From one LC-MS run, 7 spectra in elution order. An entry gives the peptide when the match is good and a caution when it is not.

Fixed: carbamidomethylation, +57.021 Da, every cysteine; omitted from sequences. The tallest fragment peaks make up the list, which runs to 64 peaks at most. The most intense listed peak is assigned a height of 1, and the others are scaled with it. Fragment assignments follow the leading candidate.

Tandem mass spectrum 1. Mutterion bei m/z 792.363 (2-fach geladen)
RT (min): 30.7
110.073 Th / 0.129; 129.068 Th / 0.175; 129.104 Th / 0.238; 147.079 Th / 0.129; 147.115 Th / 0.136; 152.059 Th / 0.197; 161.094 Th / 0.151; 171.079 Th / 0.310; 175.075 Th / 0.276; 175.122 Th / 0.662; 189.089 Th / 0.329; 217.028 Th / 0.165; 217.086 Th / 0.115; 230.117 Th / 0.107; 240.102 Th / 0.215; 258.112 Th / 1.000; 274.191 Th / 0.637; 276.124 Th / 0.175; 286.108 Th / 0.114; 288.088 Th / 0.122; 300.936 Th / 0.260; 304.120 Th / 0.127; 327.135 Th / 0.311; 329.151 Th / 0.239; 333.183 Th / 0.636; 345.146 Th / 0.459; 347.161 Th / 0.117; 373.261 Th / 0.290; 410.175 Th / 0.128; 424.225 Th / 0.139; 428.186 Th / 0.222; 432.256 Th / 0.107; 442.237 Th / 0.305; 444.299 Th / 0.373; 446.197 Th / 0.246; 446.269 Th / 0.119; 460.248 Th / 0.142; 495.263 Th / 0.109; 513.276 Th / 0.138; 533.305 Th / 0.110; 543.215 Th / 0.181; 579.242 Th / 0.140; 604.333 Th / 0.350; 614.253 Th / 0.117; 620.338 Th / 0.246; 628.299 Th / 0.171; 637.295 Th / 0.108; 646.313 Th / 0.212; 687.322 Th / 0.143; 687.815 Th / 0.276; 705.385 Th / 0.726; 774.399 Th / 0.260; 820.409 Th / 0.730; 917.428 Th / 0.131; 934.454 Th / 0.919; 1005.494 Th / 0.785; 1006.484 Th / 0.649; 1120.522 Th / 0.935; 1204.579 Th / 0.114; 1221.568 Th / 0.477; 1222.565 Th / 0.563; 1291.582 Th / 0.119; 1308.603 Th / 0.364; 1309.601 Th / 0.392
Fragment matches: 175.122 y1 +R, 274.191 y2 +V, 373.261 y3 +V, 444.299 y4 +A, 604.333 y5 +C, 705.385 y6 +T, 820.409 y7 +D, 934.454 y8 +N, 1005.494 y9 +A, 1120.522 y10 +D, 1221.568 y11 +T, 1308.603 y12 +S, 175.075 b2 +SS, 276.124 b3 +T, 917.428 y8-NH3, 1291.582 y12-NH3, 258.112 b3-H2O, 345.146 b4-H2O, 446.197 b5-H2O, 147.079 a2, 161.094 int(ST-CO), 171.079 int(ST-H2O), 189.089 int(ST), 217.086 int(TD), 286.108 int(STD-H2O), 304.120 int(STD), 1222.565 y11 isotope, 1309.601 y12 isotope
Best match: SSTSTDANDTCAVVR 0.99
Matched intensity: 62%
Bonds covered: 13 of 14
Taxon: Carnobacterium divergens
Order not fixed by the main ion series: none

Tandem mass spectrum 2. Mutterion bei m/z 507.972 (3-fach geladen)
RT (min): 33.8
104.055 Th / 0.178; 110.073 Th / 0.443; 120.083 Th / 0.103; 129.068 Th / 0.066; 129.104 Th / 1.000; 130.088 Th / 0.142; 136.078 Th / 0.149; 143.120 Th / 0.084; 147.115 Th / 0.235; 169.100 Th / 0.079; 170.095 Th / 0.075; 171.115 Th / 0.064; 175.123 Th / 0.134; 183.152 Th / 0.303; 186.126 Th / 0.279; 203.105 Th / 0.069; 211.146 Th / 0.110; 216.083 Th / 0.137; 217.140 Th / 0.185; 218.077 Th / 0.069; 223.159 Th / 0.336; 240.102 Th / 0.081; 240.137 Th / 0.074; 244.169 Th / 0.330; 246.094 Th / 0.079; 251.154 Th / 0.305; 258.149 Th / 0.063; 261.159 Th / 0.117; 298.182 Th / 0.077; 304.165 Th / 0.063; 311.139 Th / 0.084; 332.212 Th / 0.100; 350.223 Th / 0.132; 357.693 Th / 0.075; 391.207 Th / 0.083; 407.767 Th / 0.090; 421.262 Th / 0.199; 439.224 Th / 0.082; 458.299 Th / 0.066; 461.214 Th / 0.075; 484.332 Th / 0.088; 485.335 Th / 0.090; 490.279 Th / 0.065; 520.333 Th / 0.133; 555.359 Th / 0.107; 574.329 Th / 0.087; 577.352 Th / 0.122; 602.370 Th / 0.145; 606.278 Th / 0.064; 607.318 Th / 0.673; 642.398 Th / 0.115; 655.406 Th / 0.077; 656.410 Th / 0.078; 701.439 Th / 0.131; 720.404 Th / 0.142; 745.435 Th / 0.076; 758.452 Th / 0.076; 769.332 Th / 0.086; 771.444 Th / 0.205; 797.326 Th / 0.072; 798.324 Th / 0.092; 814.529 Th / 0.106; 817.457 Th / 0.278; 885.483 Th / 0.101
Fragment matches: 147.115 y1 +K, 439.224 y3 +YE, 607.318 y5 +PA, 304.165 y5++, 720.404 y6 +I, 817.457 y7 +P, 251.154 b2 +HI, 350.223 b3 +V, 421.262 b4 +A, 520.333 b5 +V, 577.352 b6 +G, 458.299 b9++ +KPI, 129.104 y1-H2O, 130.088 y1-NH3, 258.149 y2-H2O, 332.212 b3-H2O, 223.159 a2, 110.073 immonium H, 136.078 immonium Y
Best match: HIVAVGKPIPAYEK 0.99
Matched intensity: 48%
Bonds covered: 10 of 13
Taxon: Carnobacterium divergens
Order not fixed by the main ion series: H1-I2, P10-A11, Y12-E13

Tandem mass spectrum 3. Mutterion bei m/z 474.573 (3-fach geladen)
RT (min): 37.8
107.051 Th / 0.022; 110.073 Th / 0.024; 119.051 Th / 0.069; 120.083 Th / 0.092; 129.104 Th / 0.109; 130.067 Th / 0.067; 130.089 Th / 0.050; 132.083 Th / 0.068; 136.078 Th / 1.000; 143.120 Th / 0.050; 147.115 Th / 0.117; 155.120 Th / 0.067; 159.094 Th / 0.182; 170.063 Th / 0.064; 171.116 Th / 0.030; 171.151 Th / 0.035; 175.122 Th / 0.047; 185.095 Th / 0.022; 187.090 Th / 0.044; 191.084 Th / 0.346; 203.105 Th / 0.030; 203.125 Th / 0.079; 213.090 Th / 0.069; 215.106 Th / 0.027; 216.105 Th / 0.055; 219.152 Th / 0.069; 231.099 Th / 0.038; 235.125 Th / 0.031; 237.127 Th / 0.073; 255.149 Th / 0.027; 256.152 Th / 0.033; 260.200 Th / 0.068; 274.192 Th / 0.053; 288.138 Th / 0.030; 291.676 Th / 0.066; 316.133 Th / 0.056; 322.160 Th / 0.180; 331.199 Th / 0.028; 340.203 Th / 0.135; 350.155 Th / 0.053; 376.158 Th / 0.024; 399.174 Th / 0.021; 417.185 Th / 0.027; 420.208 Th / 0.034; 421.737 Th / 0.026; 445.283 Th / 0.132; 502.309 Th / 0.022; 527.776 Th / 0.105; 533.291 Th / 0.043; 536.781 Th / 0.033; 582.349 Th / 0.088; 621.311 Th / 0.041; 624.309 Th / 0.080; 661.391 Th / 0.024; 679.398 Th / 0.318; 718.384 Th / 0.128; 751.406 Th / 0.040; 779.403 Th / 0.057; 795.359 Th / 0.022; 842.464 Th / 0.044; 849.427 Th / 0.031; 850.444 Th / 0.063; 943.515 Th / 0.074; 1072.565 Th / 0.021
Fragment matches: 147.115 y1 +K, 260.200 y2 +L, 445.283 y4 +GQ, 582.349 y5 +H, 291.676 y5++, 679.398 y6 +P, 340.203 y6++, 842.464 y7 +Y, 421.737 y7++, 943.515 y8 +T, 1072.565 y9 +E, 536.781 y9++, 350.155 b2 +YW, 129.104 y1-H2O, 130.089 y1-NH3, 527.776 y9-H2O++, 621.311 y10-NH3++, 322.160 a2, 203.105 int(ET-CO), 213.090 int(ET-H2O), 231.099 int(ET), 235.125 int(PH), 288.138 int(WE-CO), 316.133 int(WE), 399.174 int(WET-H2O), 417.185 int(WET), 420.208 int(PHGQ), 533.291 int(PHGQL), 110.073 immonium H, 136.078 immonium Y, 159.094 immonium W
Best match: YWETYPHGQLK 0.98
Matched intensity: 62%
Bonds covered: 8 of 10
Order not fixed by the main ion series: Y1-W2, G8-Q9

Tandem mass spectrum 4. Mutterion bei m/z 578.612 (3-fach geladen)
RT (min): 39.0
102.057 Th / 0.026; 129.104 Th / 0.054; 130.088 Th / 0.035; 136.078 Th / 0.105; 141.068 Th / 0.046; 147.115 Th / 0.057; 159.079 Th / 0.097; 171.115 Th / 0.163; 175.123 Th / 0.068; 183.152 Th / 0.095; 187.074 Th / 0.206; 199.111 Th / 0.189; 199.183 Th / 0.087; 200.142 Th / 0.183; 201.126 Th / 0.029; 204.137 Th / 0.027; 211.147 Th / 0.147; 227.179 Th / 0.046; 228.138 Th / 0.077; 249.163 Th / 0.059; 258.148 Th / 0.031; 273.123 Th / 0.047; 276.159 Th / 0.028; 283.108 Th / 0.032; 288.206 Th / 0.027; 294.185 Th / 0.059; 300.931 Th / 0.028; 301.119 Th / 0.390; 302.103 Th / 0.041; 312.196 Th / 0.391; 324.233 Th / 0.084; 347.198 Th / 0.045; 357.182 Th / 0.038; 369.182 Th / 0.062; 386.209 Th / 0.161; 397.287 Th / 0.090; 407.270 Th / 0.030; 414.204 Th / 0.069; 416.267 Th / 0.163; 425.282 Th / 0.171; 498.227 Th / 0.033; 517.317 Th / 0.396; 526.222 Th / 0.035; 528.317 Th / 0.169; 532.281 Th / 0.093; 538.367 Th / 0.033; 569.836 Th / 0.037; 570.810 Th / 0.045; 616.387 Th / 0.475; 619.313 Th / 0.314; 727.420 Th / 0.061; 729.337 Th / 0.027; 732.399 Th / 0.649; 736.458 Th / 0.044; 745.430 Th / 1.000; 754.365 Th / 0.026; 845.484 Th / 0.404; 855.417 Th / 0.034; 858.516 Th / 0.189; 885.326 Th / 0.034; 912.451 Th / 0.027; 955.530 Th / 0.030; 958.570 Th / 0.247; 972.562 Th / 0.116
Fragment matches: 147.115 y1 +K, 276.159 y2 +E, 729.337 y12++, 130.088 y1-NH3, 258.148 y2-H2O, 249.163 a2, 136.078 immonium Y
Best match: LYDEGMITKDEYEK 0.60

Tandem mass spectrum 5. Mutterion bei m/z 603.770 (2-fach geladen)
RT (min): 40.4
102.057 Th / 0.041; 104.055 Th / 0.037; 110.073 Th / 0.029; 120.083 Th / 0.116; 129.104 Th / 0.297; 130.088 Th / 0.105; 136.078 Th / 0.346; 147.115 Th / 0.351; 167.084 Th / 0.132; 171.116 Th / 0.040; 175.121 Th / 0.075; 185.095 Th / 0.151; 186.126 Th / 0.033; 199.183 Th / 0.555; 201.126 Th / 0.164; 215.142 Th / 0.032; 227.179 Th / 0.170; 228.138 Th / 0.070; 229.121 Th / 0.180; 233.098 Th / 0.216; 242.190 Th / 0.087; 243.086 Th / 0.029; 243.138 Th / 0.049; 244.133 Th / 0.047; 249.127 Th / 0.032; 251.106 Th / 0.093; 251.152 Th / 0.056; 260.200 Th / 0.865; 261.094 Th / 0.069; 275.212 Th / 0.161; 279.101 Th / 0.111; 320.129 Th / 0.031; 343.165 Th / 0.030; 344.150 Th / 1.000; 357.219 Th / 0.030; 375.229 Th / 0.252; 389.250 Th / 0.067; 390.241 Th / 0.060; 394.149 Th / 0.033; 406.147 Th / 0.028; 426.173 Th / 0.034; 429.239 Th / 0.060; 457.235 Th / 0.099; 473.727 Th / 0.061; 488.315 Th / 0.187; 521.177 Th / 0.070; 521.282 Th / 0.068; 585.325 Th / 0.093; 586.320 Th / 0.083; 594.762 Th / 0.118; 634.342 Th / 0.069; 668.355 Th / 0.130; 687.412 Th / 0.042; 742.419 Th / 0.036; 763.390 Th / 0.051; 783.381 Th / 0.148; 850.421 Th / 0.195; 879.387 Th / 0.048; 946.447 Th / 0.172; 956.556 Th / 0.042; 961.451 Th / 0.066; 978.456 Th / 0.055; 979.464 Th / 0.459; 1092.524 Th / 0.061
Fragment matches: 147.115 y1 +K, 275.212 y2 +K, 390.241 y3 +D, 521.282 y4 +M, 668.355 y5 +F, 783.381 y6 +D, 946.447 y7 +Y, 473.727 y7++, 261.094 b2 +EM, 129.104 y1-H2O, 130.088 y1-NH3, 243.086 b2-H2O, 406.147 b3-H2O, 521.177 b4-H2O, 102.057 a1, 233.098 a2, 594.762 parent-H2O++, 394.149 int(DFM), 426.173 int(YDF), 104.055 immonium M, 120.083 immonium F, 136.078 immonium Y
Best match: EMYDFMDKK 0.99
Matched intensity: 31%
Bonds covered: 7 of 8
Taxon: Carnobacterium divergens
Order not fixed by the main ion series: E1-M2

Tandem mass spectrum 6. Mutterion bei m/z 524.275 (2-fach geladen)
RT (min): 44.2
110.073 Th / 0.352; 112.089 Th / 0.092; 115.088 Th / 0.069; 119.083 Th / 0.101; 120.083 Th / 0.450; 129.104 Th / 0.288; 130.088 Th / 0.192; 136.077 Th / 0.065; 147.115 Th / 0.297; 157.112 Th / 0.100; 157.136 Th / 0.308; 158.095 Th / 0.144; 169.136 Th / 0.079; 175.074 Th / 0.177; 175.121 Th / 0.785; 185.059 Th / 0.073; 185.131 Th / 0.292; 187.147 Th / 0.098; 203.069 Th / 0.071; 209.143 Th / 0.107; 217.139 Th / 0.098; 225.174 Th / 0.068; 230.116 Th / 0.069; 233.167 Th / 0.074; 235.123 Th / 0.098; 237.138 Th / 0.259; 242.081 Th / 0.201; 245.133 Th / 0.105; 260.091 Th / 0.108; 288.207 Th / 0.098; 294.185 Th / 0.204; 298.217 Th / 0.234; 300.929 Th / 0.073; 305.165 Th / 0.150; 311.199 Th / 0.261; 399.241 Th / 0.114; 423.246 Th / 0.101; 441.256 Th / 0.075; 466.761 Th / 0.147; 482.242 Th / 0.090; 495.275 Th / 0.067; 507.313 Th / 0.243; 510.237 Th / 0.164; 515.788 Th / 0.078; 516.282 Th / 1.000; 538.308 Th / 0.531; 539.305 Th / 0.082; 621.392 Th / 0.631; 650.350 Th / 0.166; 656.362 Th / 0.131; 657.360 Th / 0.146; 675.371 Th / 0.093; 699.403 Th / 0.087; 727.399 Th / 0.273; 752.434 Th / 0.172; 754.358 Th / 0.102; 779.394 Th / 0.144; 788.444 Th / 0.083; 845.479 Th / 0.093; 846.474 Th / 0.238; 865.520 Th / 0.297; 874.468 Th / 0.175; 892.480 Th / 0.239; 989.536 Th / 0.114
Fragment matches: 147.115 y1 +K, 294.185 y2 +F, 441.256 y3 +F, 538.308 y4 +P, 675.371 y5 +H, 845.479 y7 +GL, 423.246 y7++, 466.761 y8++ +S, 203.069 b2 +DS, 260.091 b3 +G, 510.237 b5 +LH, 754.358 b7 +PF, 129.104 y1-H2O, 130.088 y1-NH3, 185.059 b2-H2O, 242.081 b3-H2O, 175.074 a2, 482.242 a5, 495.275 int(LHPF), 110.073 immonium H, 120.083 immonium F
Best match: DSGLHPFFK 0.99
Matched intensity: 32%
Bonds covered: 8 of 8
Taxon: Carnobacterium divergens
Order not fixed by the main ion series: none

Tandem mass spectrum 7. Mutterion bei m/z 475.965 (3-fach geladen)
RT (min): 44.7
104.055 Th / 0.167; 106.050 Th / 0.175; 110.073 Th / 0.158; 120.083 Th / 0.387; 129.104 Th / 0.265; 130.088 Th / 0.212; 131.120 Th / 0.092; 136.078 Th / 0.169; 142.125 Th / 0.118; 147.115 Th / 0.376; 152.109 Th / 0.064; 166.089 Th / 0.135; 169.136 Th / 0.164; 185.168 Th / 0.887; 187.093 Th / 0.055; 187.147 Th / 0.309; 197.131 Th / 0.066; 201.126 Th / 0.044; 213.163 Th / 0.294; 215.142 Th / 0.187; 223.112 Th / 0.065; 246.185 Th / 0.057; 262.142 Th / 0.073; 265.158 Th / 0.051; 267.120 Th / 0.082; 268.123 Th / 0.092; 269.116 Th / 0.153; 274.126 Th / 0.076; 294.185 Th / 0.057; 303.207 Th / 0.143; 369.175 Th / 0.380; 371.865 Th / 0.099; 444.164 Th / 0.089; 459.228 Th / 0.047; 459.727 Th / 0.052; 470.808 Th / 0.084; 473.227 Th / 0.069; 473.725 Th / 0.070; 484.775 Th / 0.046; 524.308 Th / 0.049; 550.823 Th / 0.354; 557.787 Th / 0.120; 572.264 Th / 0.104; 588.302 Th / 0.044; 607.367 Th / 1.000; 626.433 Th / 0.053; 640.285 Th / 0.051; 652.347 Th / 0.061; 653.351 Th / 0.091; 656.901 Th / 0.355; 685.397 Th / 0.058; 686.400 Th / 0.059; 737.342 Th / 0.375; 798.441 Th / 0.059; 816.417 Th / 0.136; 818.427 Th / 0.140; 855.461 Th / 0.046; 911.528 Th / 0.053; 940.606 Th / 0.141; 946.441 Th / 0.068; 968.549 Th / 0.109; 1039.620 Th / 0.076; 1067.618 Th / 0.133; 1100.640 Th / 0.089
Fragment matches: 147.115 y1 +K, 246.185 y2 +V, 303.207 y3 +G, 152.109 y3++, 626.433 y6 +PLI, 940.606 y9 +TGR, 470.808 y9++, 1100.640 y10 +C, 550.823 y10++, 607.367 y11++ +L, 656.901 y12++ +V, 213.163 b2 +IV, 129.104 y1-H2O, 130.088 y1-NH3, 185.168 a2, 274.126 int(LC)
Best match: IVLCTGRPLIGVK 0.99
Matched intensity: 45%
Bonds covered: 8 of 12
Taxon: Carnobacterium divergens
Order not fixed by the main ion series: T5-R7, P8-I10

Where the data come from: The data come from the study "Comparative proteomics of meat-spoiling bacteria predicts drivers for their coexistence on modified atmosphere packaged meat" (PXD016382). Sample conditions: material: bacterial cells; medium: meat simulation medium; time: exponential growth phase. The proteins were cleaved with trypsin. The mass spectrometer used was Q Exactive HF-X, with HCD as the fragmentation method.